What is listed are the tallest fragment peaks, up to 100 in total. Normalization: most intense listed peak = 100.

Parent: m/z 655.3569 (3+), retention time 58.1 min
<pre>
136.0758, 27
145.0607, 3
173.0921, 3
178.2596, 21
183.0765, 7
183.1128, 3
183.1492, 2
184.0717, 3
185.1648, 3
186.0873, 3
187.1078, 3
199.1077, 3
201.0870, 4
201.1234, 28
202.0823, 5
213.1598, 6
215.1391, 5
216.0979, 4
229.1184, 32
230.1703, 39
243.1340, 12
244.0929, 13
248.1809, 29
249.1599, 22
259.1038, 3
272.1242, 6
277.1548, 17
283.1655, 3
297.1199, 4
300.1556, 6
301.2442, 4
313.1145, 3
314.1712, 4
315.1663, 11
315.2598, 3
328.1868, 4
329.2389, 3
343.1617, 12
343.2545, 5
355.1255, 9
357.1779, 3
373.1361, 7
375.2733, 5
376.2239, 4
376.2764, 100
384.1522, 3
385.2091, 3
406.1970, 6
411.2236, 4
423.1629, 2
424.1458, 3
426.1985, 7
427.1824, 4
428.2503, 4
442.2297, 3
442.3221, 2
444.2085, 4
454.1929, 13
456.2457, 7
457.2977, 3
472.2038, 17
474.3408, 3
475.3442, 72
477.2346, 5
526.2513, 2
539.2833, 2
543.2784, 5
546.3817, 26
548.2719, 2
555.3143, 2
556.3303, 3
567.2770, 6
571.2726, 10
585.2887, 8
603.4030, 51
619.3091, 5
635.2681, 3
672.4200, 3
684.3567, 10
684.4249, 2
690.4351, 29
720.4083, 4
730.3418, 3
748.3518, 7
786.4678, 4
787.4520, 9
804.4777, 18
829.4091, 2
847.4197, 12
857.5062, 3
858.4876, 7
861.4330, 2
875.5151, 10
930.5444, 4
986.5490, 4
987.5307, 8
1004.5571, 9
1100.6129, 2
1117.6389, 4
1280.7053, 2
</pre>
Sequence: VEAGDVIYIEANSGAVK[TMT6plex]
Confidence: 99%
Competing matches: none in contention
Elemental formula: C84[13C]4H143N20[15N]O29
Calculated mass: 1963.0465 Da
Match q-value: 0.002
Protein: RuvB-like helicase (Ruvbl1, G3HIC5)
Protein's organism: Cricetulus griseus
Observed mass: 1963.049 Da
Stretches of unproven order: V1-E2
Fragment assignments: 376.2764 is y1+, 475.3442 is y2+, 546.3817 is y3+, 603.4030 is y4+, 690.4351 is y5+, 804.4777 is y6+, 875.5151 is y7+, 1004.5571 is y8+, 1117.6389 is y9+, 1280.7053 is y10+, 229.1184 is b2+, 300.1556 is b3+, 357.1779 is b4+, 472.2038 is b5+, 571.2726 is b6+, 684.3567 is b7+, 847.4197 is b8+, 672.4200 is y5-H2O+, 786.4678 is y6-H2O+, 787.4520 is y6-NH3+, 857.5062 is y7-H2O+, 858.4876 is y7-NH3+, 986.5490 is y8-H2O+, 987.5307 is y8-NH3+, 1100.6129 is y9-NH3+, 454.1929 is b5-H2O+, 829.4091 is b8-H2O+, 201.1234 is a2+, 444.2085 is a5+, 543.2784 is a6+, 145.0607 is int. SG, 173.0921 is int. EA-CO, 183.0765 is int. EA-H2O, 184.0717 is int. NS-H2O, 185.1648 is int. VI-CO, 186.0873 is int. AN, 201.0870 is int. EA, 202.0823 is int. NS, 213.1598 is int. VI, 215.1391 is int. IE-CO, 216.0979 is int. SGA, 243.1340 is int. IE, 244.0929 is int. AGD, 249.1599 is int. IY-CO, 259.1038 is int. NSG, 272.1242 is int. GDV, 277.1548 is int. IY, 314.1712 is int. IEA, 315.1663 is int. SGAV, 328.1868 is int. DVI, 343.1617 is int. AGDV, 373.1361 is int. EAGD, 376.2239 is int. VIY, 385.2091 is int. GDVI, 406.1970 is int. YIE, 477.2346 is int. YIEA, 136.0758 is immonium Y, 230.1703 is intact tag

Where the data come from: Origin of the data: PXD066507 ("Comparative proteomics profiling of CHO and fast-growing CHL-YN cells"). Sample: Cricetulus griseus. Sample conditions: tmt channels: CHO-K1-IgG cells, CHL-YN-IgG cells, lung tissue (triplicates); fraction: 23. Digestion enzyme: trypsin. Run on Orbitrap Fusion Lumos, fragmented with HCD.